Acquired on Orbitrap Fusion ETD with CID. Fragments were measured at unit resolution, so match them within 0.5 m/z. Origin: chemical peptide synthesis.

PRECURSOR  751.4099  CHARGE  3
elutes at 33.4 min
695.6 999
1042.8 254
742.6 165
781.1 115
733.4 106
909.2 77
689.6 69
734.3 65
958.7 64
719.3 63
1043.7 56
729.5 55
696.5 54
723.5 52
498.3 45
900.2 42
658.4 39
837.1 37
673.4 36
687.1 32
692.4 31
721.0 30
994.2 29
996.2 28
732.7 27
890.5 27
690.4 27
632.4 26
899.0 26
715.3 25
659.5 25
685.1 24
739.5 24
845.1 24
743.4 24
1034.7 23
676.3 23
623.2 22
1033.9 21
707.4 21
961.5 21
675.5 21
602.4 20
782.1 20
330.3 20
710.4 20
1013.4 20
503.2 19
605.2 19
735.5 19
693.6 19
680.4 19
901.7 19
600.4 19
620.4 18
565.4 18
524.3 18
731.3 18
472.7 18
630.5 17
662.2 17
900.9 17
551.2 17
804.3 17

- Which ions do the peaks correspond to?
  * 695.6 = y19(3+)
* 1042.8 = y19(2+)
* 781.1 = y14(2+)
* 909.2 = y16(2+)
* 958.7 = y17(2+)
* 692.4 = b7
* 994.2 = y18(2+)
* 996.2 = b19(2+)
* 890.5 = y8
* 845.1 = y15(2+)
* 961.5 = y9

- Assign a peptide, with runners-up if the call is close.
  {"PAPAVQQPFINKASNSVLQSR": "almost certain, 99%"}

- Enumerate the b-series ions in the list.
  b7 and b19.

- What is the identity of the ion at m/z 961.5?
  Assignment for m/z 961.5: y9, i.e. the last 9 residues (ASNSVLQSR), charge 1+.

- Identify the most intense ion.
  Peak m/z 695.6 -> y19(3+): the last 19 residues (PAVQQPFINKASNSVLQSR), charge 3+.